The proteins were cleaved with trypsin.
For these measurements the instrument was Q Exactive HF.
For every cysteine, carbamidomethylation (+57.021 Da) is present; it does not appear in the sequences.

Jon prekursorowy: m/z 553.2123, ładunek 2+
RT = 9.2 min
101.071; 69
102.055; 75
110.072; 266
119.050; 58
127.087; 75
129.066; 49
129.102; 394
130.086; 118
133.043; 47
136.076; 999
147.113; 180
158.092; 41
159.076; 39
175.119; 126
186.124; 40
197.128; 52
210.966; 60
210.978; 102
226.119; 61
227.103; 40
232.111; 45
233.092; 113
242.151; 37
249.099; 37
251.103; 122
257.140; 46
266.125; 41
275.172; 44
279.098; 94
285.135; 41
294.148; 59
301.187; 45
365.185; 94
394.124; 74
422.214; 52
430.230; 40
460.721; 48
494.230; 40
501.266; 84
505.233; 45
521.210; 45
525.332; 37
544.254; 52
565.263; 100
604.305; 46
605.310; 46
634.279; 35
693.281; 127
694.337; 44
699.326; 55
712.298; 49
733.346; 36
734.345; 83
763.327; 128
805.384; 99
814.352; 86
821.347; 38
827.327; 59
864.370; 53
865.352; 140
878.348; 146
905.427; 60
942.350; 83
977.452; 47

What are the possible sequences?
YDDM(ox)AEAM(ox)K
Confidence: secure, 99%

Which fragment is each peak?
102.055 is imm. E | 129.102 is y1-H2O+ | 130.086 is y1-NH3+ | 136.076 is imm. Y | 147.113 is y1+ | 251.103 is a2+ | 279.098 is b2+ | 294.148 is y2+ | 301.187 is y3-CH4SO+ | 365.185 is y3+ | 394.124 is b3+ | 430.230 is y4-CH4SO+ | 494.230 is y4+ | 501.266 is y5-CH4SO+ | 521.210 is parent-CH4SO++ | 565.263 is y5+ | 712.298 is y6+ | 763.327 is y7-CH4SO+ | 827.327 is y7+ | 942.350 is y8+

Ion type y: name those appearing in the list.
y1, y2, y3, y4, y5, y6, y7 and y8.